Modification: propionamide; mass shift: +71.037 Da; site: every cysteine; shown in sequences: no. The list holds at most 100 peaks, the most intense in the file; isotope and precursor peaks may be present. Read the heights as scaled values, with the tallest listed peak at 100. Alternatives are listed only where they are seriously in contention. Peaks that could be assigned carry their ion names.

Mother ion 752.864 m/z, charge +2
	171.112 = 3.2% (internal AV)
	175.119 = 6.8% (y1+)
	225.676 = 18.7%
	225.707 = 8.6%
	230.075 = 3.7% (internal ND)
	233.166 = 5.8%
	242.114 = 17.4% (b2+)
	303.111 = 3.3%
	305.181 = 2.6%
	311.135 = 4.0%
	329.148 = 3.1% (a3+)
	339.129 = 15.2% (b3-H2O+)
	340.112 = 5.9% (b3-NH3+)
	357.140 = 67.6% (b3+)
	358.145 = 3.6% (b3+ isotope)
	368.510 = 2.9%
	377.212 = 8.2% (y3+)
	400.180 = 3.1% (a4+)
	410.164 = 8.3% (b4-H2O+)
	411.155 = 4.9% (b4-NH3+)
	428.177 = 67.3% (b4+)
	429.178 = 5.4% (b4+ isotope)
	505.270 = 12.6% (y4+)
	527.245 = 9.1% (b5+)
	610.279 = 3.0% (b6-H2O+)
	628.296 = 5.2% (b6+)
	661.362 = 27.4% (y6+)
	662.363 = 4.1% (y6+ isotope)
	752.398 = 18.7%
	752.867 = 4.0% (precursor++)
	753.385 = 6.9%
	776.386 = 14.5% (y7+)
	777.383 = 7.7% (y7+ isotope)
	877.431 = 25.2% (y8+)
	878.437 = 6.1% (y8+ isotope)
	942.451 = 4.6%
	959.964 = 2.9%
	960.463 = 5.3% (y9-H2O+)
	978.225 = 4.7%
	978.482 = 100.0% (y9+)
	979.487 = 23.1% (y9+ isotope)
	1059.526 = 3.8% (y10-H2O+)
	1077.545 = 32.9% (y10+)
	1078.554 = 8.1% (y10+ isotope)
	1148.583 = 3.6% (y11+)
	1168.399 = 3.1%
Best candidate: (+27.99)-VNDAVTTDGVQTTR
Assignment confidence: 0.85
Other possibilities: n/a
Modified residues: formylation on the N-terminus; Matched intensity: 86%

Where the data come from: The protease used was trypsin. Instrument: Orbitrap Exploris 240 (fragmentation by HCD).